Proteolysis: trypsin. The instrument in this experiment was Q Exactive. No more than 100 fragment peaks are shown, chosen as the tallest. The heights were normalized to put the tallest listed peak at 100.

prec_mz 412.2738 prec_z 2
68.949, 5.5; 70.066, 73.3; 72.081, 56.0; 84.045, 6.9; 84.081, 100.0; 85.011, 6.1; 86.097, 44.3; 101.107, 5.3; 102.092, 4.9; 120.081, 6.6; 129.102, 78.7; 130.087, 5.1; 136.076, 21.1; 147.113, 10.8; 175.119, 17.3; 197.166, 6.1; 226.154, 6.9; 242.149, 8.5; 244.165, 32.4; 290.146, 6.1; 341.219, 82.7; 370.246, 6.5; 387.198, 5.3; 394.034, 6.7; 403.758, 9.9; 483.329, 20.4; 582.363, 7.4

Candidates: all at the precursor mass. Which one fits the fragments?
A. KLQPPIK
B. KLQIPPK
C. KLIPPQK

Candidate B: KLQIPPK. The counts of b and y ions that match are 3 for A, 6 for B and 2 for C.

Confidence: near certain, 98%
Fragment assignments:
imm(K-NH3)	84.081
y3	341.219
y1-H2O	129.102
imm(P)	70.066
imm(L/I)	86.097
y2	244.165
b4	483.329
y1	147.113
p-NH3²⁺	403.758
int(LQ)	242.149
y5	582.363
imm(Q-NH3)	84.045
y2-H2O	226.154
b3	370.246
a1	101.107
y1-NH3	130.087